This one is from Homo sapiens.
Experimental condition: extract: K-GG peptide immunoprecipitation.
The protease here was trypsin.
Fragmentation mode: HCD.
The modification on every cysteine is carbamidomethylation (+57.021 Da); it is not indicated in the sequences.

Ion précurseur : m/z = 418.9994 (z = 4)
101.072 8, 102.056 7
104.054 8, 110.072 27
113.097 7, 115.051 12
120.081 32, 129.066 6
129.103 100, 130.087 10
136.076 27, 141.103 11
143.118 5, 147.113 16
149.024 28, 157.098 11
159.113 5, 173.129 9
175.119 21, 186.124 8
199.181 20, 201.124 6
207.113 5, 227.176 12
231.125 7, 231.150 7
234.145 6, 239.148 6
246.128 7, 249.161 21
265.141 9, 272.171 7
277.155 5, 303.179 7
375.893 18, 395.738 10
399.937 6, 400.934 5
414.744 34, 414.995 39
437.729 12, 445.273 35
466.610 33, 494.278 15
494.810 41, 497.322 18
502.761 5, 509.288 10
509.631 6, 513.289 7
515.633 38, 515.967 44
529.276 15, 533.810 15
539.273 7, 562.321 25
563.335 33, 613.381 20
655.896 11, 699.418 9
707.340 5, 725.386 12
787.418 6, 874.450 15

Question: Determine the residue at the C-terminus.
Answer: The residue is arginine (R).

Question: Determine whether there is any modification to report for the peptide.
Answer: No modification to report.

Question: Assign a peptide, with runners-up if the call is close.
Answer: KFSGKHVVFIAQRR
Posterior probability: 0.99
Other possibilities: none

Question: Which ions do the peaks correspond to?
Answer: 515.967 -> y13^3 iso1 | 494.810 -> y8^2 | 414.995 -> p-17^4 iso1 | 515.633 -> y13^3 | 445.273 -> y7^2 | 414.744 -> p-17^4 | 563.335 -> y9^2 | 466.610 -> y12^3 | 120.081 -> imm(F) | 110.072 -> imm(H) | 175.119 -> y1 | 375.893 -> y9^3 | 655.896 -> y11^2 | 395.738 -> y6^2 | 699.418 -> y12^2 | 101.072 -> imm(Q) | 513.289 -> y4-17

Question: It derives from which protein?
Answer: Small ribosomal subunit protein eS7 (RPS7, P62081), residues 86 to 99.